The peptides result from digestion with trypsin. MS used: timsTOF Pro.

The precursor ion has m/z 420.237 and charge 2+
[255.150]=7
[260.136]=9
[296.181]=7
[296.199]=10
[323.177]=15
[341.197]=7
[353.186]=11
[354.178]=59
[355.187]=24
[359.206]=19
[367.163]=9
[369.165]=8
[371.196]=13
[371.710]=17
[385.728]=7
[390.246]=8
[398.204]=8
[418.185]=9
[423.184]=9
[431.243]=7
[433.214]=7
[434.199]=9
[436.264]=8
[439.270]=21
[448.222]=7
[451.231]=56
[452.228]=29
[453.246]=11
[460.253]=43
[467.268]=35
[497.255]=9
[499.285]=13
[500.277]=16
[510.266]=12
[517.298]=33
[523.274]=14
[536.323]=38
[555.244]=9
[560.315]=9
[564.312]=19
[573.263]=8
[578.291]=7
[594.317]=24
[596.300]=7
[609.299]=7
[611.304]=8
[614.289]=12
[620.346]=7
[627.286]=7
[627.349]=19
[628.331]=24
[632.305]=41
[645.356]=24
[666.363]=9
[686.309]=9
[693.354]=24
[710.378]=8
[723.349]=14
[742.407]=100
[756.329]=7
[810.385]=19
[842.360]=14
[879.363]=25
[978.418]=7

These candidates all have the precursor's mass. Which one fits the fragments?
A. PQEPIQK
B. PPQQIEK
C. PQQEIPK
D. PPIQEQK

Answer: B, PPQQIEK. Matches (b and y ions) = 3 for A, 8 for B, 5 for C and 5 for D.

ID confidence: near certain, 99%
Labelled peaks: b_3 = 323.18, internal-PQQ = 354.18, y_6++ = 371.71, b_4-H2O = 433.21, b_4-NH3 = 434.20, b_4 = 451.23, y_4-H2O = 499.29, y_4-NH3 = 500.28, y_4 = 517.30, b_5 = 564.31, internal-PQQIE = 596.30, y_5-H2O = 627.35, y_5-NH3 = 628.33, y_5 = 645.36, b_6 = 693.35, y_6 = 742.41